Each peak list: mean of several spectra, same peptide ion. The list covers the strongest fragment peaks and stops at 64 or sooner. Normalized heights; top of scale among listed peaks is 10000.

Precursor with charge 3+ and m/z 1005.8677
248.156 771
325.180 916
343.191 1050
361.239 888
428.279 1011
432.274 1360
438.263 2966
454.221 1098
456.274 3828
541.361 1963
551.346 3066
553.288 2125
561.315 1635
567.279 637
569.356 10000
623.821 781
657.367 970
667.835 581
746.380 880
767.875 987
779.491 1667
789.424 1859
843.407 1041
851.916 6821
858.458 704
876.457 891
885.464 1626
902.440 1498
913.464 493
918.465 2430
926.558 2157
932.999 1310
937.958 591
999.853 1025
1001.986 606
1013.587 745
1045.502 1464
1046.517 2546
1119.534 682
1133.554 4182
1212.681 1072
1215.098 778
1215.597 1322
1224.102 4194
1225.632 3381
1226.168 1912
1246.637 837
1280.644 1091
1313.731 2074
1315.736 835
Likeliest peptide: AGITILPLFSQATPASNSLSQEDIEALTK
Assignment confidence: 99%
Lower-ranked matches: none
Modifications: none
Bonds covered: 19 of 28
Ion assignments: 248.156 = y2 | 325.180 = b4-H2O | 343.191 = b4 | 361.239 = y3 | 428.279 = a5 | 432.274 = y4 | 438.263 = b5-H2O | 456.274 = b5 | 541.361 = a6 | 551.346 = b6-H2O | 561.315 = y5 | 567.279 = y10++ | 569.356 = b6 | 623.821 = y11++ | 657.367 = y6-NH3 | 767.875 = y14++ | 779.491 = b8 | 789.424 = y7 | 843.407 = y16-NH3++ | 851.916 = y16++ | 902.440 = y17++ | 918.465 = y8 | 926.558 = b9 | 937.958 = y18++ | 999.853 = precursor-H2O+++ | 1001.986 = y19++ | 1013.587 = b10 | 1045.502 = y20++ | 1046.517 = y9 | 1133.554 = y10 | 1212.681 = b12 | 1215.098 = y23-H2O++ | 1215.597 = y23-NH3++ | 1224.102 = y23++ | 1246.637 = y11 | 1280.644 = y24++ | 1313.731 = b13

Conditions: Material from Zea mays was analysed. Fragmentation was carried out by CID.